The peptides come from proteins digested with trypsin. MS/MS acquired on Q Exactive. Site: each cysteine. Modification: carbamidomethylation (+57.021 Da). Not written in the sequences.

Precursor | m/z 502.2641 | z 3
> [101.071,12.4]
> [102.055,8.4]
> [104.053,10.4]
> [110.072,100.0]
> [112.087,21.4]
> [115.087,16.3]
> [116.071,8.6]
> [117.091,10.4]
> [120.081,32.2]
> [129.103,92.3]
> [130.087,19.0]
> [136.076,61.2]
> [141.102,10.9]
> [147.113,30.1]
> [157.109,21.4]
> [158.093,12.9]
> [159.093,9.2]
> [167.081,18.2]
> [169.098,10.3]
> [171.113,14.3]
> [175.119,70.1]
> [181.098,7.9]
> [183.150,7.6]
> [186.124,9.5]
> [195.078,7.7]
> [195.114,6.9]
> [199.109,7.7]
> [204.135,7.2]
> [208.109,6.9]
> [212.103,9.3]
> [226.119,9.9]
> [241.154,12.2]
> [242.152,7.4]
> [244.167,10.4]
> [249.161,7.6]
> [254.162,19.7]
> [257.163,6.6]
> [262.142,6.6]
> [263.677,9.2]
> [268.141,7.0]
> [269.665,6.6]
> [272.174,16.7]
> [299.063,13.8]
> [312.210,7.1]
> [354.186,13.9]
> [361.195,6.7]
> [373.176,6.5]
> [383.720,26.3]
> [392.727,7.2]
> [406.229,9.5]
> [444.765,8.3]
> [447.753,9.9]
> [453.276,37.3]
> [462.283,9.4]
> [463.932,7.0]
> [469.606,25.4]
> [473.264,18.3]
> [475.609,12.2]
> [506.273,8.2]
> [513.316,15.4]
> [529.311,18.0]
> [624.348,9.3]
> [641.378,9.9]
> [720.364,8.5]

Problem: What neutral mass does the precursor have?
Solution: 1503.770 Da = 3 × (m/z − 1.00728).

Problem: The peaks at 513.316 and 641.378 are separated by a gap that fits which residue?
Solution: The step is 128.062; glutamine (Q) has residue mass 128.059 and matches it.

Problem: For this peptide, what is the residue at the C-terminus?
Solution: R, that is, arginine.

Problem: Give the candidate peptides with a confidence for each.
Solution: RRVS[Phospho]GLDQPLQR, 99%

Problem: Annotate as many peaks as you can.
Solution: 175.12 y1; 513.32 y4; 257.16 y4^2+; 641.38 y5; 157.11 b2^2+; 158.09 y1-NH3; 624.35 y5-NH3; 241.15 b4-H3PO4^2+; 269.67 b5-H3PO4^2+; 383.72 b7-H3PO4^2+; 447.75 b8-H3PO4^2+; 469.61 precursor-H3PO4^3+; 101.07 immonium Q; 112.09 immonium R-NH3

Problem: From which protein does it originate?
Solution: PhoD-like phosphatase domain-containing protein (NCU03220, V5IQP6), residues 221 to 232.

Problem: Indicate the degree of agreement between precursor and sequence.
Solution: Against the calculated m/z of 502.2630, the error is +2.2 ppm.

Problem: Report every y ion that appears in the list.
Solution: y1, y4 and y5.

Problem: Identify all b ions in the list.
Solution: b2.